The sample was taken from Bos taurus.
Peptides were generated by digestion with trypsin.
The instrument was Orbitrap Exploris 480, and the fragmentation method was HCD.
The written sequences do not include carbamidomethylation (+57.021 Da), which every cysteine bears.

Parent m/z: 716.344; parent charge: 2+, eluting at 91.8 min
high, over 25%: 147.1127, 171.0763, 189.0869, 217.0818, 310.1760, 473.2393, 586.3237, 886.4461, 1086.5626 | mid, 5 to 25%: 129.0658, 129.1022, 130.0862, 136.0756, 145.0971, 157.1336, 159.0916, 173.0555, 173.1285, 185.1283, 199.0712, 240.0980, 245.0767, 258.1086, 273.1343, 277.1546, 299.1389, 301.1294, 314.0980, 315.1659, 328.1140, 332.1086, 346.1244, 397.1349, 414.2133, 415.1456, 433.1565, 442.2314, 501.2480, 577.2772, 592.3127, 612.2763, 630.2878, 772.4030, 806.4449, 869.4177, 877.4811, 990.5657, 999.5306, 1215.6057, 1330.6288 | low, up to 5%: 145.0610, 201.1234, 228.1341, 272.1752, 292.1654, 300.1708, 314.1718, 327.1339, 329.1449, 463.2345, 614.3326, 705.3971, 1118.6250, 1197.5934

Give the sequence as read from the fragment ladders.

With m/z 716.344 and charge 2+, the precursor has a neutral mass of 1430.673 Da.

We read the y series from the C-terminus, starting from water plus a proton (19.018):
y1 147.1127: +128.0949 = K
y2 310.1760: +163.0633 = Y
y3 473.2393: +163.0633 = Y
y4 586.3237: +113.0844 = L/I
y5 772.4030: +186.0793 = W
y6 886.4461: +114.0431 = N
y7 999.5306: +113.0845 = L/I
y8 1086.5626: +87.0320 = S
y9 1215.6057: +129.0431 = E
y10 1330.6288: +115.0231 = D
From the last y ion up to MH+: 101.05 = T

b fragments, read from the N-terminus, starting with one proton (1.007):
b2 217.0818: +216.0745 = a gap (could be D + T, or E + S, in either order)
b3 346.1244: +129.0426 = E
b4 433.1565: +87.0321 = S

The peptide TDESLNWIYYK is the match, with a theoretical mass of 1430.672 Da. Telling L from I takes more than these masses.

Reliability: very strong, 99%
Peak labels:
  129.1022 y1-H2O
  130.0862 y1-NH3
  136.0756 immonium Y
  147.1127 y1
  159.0916 immonium W
  173.1285 int. SL-CO
  189.0869 a2
  199.0712 b2-H2O
  201.1234 int. SL
  217.0818 b2
  228.1341 int. LN
  245.0767 int. DE
  272.1752 int. WI-CO
  273.1343 int. NW-CO
  277.1546 int. IY
  292.1654 y2-H2O
  299.1389 int. YY-CO
  300.1708 int. WI
  301.1294 int. NW
  310.1760 y2
  314.0980 int. DES-H2O
  315.1659 int. SLN
  327.1339 int. YY
  328.1140 b3-H2O
  332.1086 int. DES
  346.1244 b3
  414.2133 int. LNW
  415.1456 b4-H2O
  433.1565 b4
  463.2345 int. WIY
  473.2393 y3
  501.2480 int. SLNW
  577.2772 int. NWIY
  586.3237 y4
  772.4030 y5
  869.4177 y6-NH3
  886.4461 y6
  999.5306 y7
  1086.5626 y8
  1197.5934 y9-H2O
  1215.6057 y9
  1330.6288 y10
Probably mixed in: LAEQIATLCATLK (2+, m/z 716.40): b2 185.1283, b3 314.1718, b4 442.2314, y5 592.3127, y6 705.3971, y7 806.4449, y8 877.4811, y9 990.5657, y10 1118.6250